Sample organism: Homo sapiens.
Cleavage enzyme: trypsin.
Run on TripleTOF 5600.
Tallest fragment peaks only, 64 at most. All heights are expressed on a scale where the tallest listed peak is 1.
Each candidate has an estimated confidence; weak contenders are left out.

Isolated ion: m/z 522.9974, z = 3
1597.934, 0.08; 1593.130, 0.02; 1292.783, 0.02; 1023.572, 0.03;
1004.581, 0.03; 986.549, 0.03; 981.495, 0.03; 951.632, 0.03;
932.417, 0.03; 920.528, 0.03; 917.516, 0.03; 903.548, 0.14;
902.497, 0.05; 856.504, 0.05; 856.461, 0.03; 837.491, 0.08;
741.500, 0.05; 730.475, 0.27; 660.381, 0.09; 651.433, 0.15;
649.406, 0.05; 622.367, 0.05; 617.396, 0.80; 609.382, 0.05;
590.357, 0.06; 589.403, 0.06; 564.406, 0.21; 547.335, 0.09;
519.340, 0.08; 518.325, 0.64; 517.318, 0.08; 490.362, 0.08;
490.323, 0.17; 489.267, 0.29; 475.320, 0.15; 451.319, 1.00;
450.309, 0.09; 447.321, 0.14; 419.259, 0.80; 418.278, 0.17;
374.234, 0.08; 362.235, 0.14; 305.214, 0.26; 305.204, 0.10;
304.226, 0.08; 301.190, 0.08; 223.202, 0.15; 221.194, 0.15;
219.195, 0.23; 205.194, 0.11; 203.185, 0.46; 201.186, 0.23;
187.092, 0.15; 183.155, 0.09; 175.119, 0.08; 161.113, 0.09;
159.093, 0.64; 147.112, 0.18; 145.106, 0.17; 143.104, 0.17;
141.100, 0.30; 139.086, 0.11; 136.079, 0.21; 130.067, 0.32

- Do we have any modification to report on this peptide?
  Yes. Present: an iTRAQ 8-plex tag on the N-terminus and an iTRAQ 8-plex tag on K8.

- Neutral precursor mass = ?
  Take the m/z, subtract 1.00728, multiply what remains by 3, and you get 1565.970 Da.

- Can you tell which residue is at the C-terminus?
  Lysine, i.e. K.

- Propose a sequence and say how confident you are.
  1. (+304.21)-NVVIWSIK(+304.21) - 0.99

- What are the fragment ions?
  [(451.32, "y_1"), (564.41, "y_2"), (651.43, "y_3"), (419.26, "b_1"), (518.33, "b_2"), (617.40, "b_3"), (730.48, "b_4"), (986.55, "b_6-NH3"), (490.32, "a_2"), (589.40, "a_3"), (517.32, "precursor-NH3+++"), (159.09, "immonium W"), (305.21, "intact tag")]

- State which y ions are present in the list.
  y1, y2 and y3.

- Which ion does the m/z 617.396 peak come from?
  That peak, m/z 617.396, is b_3: the first 3 residues (NVV), charge 1+.

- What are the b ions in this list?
  b1, b2, b3 and b4.